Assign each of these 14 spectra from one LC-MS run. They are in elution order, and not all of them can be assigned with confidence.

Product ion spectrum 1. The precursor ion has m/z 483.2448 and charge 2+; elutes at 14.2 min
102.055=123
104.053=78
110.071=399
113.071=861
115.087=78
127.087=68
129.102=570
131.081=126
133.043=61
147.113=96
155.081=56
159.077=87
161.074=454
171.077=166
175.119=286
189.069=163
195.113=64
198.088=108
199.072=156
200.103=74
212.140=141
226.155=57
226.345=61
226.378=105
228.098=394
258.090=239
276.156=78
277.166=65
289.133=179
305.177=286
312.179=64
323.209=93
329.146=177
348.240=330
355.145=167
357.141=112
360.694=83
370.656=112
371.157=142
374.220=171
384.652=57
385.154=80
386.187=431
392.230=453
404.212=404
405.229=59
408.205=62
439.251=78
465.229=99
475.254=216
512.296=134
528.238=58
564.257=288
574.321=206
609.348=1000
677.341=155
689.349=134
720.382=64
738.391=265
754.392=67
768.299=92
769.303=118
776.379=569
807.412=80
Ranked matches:
  SASE(-h2o)PSLHR (confidence 50%)
  SAS(-h2o)EPSLHR (confidence 40%)
Positional isomers that this scan does not fully resolve.
Observed mass: 964.475 Da
Marked peaks, taking the likeliest candidate: 110.071 (imm. H), 131.081 (a2), 159.077 (b2), 175.119 (y1), 228.098 (b3-18), 305.177 (y5^2), 312.179 (y2), 329.146 (a4), 357.141 (b4), 360.694 (y6^2), 404.212 (y7^2), 512.296 (y4), 609.348 (y5), 720.382 (y6), 807.412 (y7)

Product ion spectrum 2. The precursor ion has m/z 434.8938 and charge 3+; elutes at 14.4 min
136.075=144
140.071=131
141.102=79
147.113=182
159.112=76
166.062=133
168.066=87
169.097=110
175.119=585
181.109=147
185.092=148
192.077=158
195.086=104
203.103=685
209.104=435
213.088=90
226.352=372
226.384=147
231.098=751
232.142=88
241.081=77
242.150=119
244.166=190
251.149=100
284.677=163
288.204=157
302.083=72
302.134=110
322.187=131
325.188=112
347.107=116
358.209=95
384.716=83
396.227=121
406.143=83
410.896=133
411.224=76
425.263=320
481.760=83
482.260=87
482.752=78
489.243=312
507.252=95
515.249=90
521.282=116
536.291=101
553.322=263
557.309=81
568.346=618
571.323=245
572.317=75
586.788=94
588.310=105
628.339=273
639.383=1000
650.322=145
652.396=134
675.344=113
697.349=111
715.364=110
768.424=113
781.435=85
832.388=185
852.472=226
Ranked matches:
  KPSDSLSVASSS(-h2o)R (confidence 15%)
  KPSDSLSVAS(-h2o)SSR (confidence 10%)
  KPSDSLSVASS(-h2o)SR (confidence 10%)
Positional isomers that this scan does not fully resolve.
Observed mass: 1301.660 Da
Marked peaks, taking the likeliest candidate: 175.119 (y1), 489.243 (y5), 515.249 (b5), 588.310 (y6), 628.339 (b6), 675.344 (y7), 697.349 (b7-18), 715.364 (b7)

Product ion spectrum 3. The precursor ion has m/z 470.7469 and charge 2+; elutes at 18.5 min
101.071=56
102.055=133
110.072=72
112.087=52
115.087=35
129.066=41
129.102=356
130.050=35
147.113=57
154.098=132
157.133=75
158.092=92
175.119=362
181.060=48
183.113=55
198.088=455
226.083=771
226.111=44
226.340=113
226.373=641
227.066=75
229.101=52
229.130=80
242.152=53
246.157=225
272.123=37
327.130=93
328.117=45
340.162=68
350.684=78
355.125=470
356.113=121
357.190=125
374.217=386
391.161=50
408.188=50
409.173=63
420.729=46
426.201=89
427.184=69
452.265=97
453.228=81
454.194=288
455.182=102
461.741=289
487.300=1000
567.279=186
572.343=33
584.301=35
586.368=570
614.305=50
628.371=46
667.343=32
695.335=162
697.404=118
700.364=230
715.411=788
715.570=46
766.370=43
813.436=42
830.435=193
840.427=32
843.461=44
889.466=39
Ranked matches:
  QD(-h2o)EVLQAR (confidence 70%)
Observed mass: 939.479 Da
Marked peaks: 101.071 (a1), 102.055 (imm. E), 112.087 (imm. R-17), 158.092 (y1-17), 175.119 (y1), 198.088 (a2), 226.083 (b2), 227.066 (internal-D(-h2o)E), 229.130 (y2-17), 242.152 (internal-LQ), 246.157 (y2), 327.130 (a3), 355.125 (b3), 357.190 (y3-17), 374.217 (y3), 426.201 (a4), 454.194 (b4), 461.741 (p-18^2), 487.300 (y4), 567.279 (b5), 586.368 (y5), 667.343 (a6), 695.335 (b6), 697.404 (y6-18), 715.411 (y6), 766.370 (b7)

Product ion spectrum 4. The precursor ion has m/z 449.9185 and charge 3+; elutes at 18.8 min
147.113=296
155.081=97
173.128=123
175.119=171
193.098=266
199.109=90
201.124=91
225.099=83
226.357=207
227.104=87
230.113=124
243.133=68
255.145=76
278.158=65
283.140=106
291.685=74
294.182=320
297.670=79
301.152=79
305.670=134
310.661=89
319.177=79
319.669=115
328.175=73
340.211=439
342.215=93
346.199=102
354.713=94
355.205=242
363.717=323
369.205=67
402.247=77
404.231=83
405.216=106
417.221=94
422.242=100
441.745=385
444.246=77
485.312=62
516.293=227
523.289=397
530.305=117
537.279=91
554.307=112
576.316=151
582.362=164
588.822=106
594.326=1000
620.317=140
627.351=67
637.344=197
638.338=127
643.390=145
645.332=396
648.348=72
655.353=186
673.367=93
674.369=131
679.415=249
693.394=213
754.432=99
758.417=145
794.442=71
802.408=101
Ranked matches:
  (carb)-KRPETVATQFK (confidence 90%)
Modified residues: carbamylation on the N-terminus | Protein match: Unconventional myosin-Ic (MYO1C, O00159) | Observed mass: 1346.734 Da
Marked peaks: 147.113 (y1), 173.128 (internal-TV-28), 199.109 (internal-PE-28), 201.124 (internal-TV), 227.104 (internal-PE), 230.113 (internal-TQ), 283.140 (internal-ATQ-18), 294.182 (y2), 297.670 (y5^2), 301.152 (internal-ATQ), 319.177 (b5-18^2), 319.669 (b5-17^2), 369.205 (b6-17^2), 404.231 (b7-18^2), 405.216 (y3-17), 422.242 (y3), 444.246 (p-17^3), 523.289 (y4), 537.279 (b4-17), 554.307 (b4), 576.316 (y5-18), 588.822 (y10^2), 594.326 (y5), 637.344 (b5-18), 655.353 (b5), 693.394 (y6), 794.442 (y7)

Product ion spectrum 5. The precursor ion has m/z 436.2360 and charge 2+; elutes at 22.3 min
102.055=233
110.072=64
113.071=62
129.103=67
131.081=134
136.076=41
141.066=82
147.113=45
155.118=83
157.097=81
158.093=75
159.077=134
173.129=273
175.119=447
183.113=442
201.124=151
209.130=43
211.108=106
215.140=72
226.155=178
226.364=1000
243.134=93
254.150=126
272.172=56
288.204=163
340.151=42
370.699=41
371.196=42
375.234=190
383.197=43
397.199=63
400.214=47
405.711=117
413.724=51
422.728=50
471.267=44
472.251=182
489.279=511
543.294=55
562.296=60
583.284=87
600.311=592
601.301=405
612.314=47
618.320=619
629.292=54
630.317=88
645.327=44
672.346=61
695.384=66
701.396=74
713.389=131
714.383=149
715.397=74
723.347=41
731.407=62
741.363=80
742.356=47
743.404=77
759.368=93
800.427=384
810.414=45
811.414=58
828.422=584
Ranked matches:
  ASLE(-h2o)NSLR (confidence 85%)
Modified residues: dehydration on E4 | Protein match: Keratin, type I cytoskeletal 18 (KRT18, P05783) | Observed mass: 870.457 Da
Marked peaks: 131.081 (a2), 141.066 (b2-18), 158.093 (y1-17), 159.077 (b2), 175.119 (y1), 254.150 (b3-18), 288.204 (y2), 375.234 (y3), 383.197 (b4), 471.267 (y4-18), 472.251 (y4-17), 489.279 (y4), 583.284 (y5-17), 600.311 (y5), 695.384 (y6-18), 713.389 (y6), 800.427 (y7)

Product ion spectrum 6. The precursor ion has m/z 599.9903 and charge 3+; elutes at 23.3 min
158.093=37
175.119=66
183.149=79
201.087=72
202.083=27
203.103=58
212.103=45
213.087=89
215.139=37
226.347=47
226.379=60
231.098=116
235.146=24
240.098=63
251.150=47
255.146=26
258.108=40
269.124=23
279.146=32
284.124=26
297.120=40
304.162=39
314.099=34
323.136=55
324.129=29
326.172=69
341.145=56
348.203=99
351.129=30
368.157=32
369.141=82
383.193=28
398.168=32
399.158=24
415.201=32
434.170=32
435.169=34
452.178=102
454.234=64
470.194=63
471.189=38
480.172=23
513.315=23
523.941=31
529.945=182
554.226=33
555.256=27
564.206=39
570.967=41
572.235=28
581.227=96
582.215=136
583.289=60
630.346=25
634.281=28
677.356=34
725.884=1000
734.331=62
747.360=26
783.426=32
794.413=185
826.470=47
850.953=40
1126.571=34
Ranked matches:
  PLHPARPGC(cam)VAELQPR (confidence 99%)
Modified residues: carbamidomethylation on C9 | Protein match: Taperin (TPRN, Q4KMQ1) | Observed mass: 1796.949 Da
Marked peaks: 158.093 (y1-17), 175.119 (y1), 183.149 (a2), 255.146 (y2-17), 348.203 (b3), 513.315 (y4), 529.945 (y14^3), 677.356 (y12^2), 725.884 (y13^2), 794.413 (y14^2), 826.470 (b8), 850.953 (y15^2), 1126.571 (y10)

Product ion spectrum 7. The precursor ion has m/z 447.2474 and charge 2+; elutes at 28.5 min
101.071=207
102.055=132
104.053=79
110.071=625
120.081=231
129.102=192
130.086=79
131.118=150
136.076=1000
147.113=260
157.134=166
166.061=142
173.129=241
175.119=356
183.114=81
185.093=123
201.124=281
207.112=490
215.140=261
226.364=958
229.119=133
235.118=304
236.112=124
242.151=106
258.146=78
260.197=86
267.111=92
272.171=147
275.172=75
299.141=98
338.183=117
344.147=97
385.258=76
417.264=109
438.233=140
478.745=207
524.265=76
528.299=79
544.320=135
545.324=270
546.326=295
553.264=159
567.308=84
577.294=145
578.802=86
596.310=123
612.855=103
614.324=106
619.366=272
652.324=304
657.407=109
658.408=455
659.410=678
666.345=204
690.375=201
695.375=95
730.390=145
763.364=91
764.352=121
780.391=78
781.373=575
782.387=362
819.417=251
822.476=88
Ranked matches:
  LSPSAS(-h2o)PPR (confidence 20%)
  LSPS(-h2o)ASPPR (confidence 15%)
  AREVYQK (confidence 10%)
Observed mass: 892.480 Da
Marked peaks, taking the likeliest candidate: 173.129 (a2), 175.119 (y1), 183.114 (b2-18), 201.124 (b2), 272.171 (y2), 338.183 (y7-18^2), 438.233 (p-18^2), 596.310 (y6), 763.364 (y8-17), 780.391 (y8)

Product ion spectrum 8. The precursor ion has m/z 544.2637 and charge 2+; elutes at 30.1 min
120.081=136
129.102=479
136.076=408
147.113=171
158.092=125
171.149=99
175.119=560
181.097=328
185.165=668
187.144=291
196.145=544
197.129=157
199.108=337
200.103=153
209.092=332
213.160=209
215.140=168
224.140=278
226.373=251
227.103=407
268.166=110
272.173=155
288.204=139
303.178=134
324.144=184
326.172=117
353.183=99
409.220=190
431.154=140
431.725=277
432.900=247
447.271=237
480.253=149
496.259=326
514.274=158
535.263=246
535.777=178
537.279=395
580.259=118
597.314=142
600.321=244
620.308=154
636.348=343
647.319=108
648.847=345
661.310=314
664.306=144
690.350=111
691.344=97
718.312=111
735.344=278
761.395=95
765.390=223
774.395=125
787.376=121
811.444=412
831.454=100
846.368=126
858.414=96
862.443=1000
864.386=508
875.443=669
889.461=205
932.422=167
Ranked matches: not identified
Observed mass: 1086.513 Da

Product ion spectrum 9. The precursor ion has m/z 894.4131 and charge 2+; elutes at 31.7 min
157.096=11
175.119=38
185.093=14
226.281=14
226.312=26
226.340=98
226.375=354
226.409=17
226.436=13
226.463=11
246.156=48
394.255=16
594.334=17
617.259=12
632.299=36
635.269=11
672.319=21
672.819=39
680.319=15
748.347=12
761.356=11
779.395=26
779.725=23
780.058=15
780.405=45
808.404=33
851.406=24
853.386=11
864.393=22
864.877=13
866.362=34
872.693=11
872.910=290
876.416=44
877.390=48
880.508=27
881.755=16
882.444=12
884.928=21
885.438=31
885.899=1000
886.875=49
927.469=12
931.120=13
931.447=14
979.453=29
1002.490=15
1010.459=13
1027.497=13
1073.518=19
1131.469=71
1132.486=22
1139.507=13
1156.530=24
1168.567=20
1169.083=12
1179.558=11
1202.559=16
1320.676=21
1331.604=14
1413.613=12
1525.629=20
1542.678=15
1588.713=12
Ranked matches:
  (carb)-RQEEEAGALEAGEEAR (confidence 70%)
Observed mass: 1786.812 Da
Marked peaks: 175.119 (y1), 246.156 (y2), 632.299 (y6), 761.356 (y7), 885.899 (p-17^2), 927.469 (y9-18), 1002.490 (y10), 1010.459 (b9-17), 1027.497 (b9), 1073.518 (y11), 1139.507 (b10-17), 1156.530 (b10), 1202.559 (y12), 1331.604 (y13), 1413.613 (b13), 1525.629 (b14-17), 1542.678 (b14), 1588.713 (y15)

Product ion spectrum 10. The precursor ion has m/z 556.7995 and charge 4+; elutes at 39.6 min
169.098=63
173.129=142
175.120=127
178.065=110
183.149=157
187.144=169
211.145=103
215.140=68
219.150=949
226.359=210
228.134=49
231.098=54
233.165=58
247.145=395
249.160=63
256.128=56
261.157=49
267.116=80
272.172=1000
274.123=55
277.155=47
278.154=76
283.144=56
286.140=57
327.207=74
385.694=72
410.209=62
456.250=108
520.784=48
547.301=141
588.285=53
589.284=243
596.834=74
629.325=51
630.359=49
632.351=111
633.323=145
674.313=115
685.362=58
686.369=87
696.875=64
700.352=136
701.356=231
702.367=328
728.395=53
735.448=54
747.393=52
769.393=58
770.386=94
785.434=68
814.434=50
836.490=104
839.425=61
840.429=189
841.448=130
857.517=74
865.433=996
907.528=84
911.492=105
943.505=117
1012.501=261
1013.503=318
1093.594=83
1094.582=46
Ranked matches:
  TLKGETTTEAVDAATAEK(me)VFK (confidence 20%)
  TLKGETTTEAVDAATAE(me)KVFK (confidence 20%)
Positional isomers that this scan does not fully resolve.
Observed mass: 2223.169 Da
Marked peaks, taking the likeliest candidate: 187.144 (a2), 215.140 (b2), 277.155 (y2-17), 547.301 (y10^2), 596.834 (y11^2), 632.351 (y12^2), 696.875 (y13^2), 735.448 (y6), 747.393 (y14^2), 814.434 (b8-18), 836.490 (y7), 907.528 (y8), 1093.594 (y10)

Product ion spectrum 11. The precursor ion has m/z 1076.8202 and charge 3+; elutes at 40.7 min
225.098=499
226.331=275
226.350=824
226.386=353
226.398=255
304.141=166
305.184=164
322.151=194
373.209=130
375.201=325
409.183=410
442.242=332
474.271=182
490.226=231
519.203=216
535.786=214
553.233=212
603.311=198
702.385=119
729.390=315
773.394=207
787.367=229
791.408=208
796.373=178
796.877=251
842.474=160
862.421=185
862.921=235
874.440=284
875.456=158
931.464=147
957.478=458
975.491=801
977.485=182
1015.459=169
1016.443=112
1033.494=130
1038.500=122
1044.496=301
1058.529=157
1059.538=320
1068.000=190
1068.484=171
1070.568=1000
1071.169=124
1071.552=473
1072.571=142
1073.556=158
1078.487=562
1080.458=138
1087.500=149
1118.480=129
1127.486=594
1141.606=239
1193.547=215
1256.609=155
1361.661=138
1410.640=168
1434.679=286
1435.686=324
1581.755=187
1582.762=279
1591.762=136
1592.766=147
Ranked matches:
  SPHSPSPIATPPSQSSSC(cam)S(ph)DAPMLSTVHSAK (confidence 20%)
  SPHSPSPIATPPSQSS(ph)SC(cam)SDAPMLSTVHSAK (confidence 20%)
  SPHSPSPIATPPSQS(ph)SSC(cam)SDAPMLSTVHSAK (confidence 20%)
  SPHSPSPIATPPSQSSS(ph)C(cam)SDAPMLSTVHSAK (confidence 15%)
Positional isomers that this scan does not fully resolve.
Observed mass: 3227.439 Da
Marked peaks, taking the likeliest candidate: 304.141 (b3-18), 305.184 (y3), 322.151 (b3), 409.183 (b4), 442.242 (y4), 535.786 (y10^2), 729.390 (y7), 842.474 (y8), 874.440 (b9), 957.478 (b10-18), 975.491 (b10), 1015.459 (y29^3), 1070.568 (y10), 1078.487 (y21-98^2), 1118.480 (y21-18^2), 1127.486 (y21^2), 1141.606 (y11), 1361.661 (y27-98^2), 1410.640 (y27^2)

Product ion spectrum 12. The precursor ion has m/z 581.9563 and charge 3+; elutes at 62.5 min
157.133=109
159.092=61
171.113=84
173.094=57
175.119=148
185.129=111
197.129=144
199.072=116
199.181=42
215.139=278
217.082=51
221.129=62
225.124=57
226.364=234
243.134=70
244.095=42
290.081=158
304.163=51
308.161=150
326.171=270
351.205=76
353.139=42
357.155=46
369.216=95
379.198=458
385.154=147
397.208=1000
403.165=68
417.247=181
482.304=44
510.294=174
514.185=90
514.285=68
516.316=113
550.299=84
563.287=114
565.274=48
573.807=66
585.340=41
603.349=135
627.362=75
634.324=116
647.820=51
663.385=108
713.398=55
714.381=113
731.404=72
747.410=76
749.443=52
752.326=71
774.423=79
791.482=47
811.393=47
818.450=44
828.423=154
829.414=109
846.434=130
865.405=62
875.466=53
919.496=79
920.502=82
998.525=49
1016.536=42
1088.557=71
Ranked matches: unknown
Observed mass: 1742.847 Da

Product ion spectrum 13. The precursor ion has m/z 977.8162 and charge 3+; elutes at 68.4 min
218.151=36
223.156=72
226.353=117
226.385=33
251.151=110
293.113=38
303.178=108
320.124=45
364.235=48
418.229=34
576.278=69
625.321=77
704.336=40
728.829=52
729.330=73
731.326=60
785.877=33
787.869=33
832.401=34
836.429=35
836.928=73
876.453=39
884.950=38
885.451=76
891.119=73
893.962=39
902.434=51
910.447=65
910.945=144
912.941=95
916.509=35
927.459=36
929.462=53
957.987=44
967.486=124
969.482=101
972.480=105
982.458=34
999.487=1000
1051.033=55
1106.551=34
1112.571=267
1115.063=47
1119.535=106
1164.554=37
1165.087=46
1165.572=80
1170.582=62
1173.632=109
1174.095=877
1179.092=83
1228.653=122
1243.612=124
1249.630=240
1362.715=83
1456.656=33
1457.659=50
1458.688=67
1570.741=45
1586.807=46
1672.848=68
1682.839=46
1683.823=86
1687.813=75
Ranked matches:
  FNK(cam)EQQNAFYEILHLPNLNEEQR (confidence 35%)
  (cam)-FNKEQQNAFYEILHLPNLNEEQR (confidence 25%)
  FNKE(cam)QQNAFYEILHLPNLNEEQR (confidence 15%)
Positional isomers that this scan does not fully resolve.
Observed mass: 2930.427 Da
Marked peaks, taking the likeliest candidate: 303.178 (y2), 364.235 (internal-ILH), 576.278 (b4), 625.321 (y10^2), 704.336 (b5), 728.829 (b11^2), 729.330 (b11^2 M+1), 832.401 (b6), 902.434 (y7), 910.447 (b14^2), 957.987 (y15^2), 982.458 (y8-17), 999.487 (y8), 1112.571 (y9), 1164.554 (b9), 1249.630 (y10), 1362.715 (y11), 1456.656 (b11), 1457.659 (b11 M+1)

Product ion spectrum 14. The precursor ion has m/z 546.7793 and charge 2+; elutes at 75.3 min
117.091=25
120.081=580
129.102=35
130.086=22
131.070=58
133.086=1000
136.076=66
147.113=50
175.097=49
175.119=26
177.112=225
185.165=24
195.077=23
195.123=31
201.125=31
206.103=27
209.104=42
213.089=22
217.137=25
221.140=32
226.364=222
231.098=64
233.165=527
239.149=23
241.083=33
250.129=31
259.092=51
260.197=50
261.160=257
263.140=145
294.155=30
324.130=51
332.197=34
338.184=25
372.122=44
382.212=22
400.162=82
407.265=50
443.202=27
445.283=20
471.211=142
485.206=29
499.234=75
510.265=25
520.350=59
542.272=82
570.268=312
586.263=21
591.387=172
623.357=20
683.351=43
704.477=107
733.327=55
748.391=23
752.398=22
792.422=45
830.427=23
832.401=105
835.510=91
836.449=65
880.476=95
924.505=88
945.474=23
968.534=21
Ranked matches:
  FLVFDHAPF (confidence 80%)
Observed mass: 1091.544 Da
Marked peaks: 120.081 (imm. F), 233.165 (a2), 261.160 (b2), 263.140 (y2), 324.130 (internal-DHA), 400.162 (internal-FDH), 499.234 (internal-VFDH), 586.263 (y5), 733.327 (y6), 830.427 (b7), 832.401 (y7)

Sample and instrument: Origin (species): Homo sapiens. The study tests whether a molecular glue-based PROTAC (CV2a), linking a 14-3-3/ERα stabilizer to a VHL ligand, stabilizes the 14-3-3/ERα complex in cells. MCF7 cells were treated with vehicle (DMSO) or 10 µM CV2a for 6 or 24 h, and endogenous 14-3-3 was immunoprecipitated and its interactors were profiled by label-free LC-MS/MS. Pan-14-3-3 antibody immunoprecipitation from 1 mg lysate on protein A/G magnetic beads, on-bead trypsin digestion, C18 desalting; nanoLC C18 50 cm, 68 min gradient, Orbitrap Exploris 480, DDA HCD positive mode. Experimental condition: strain: MCF7; material: cells; extract: pan-14-3-3 immunoprecipitation. The enzyme used for digestion was trypsin. Note that the data were acquired on Orbitrap Exploris 480 with HCD fragmentation.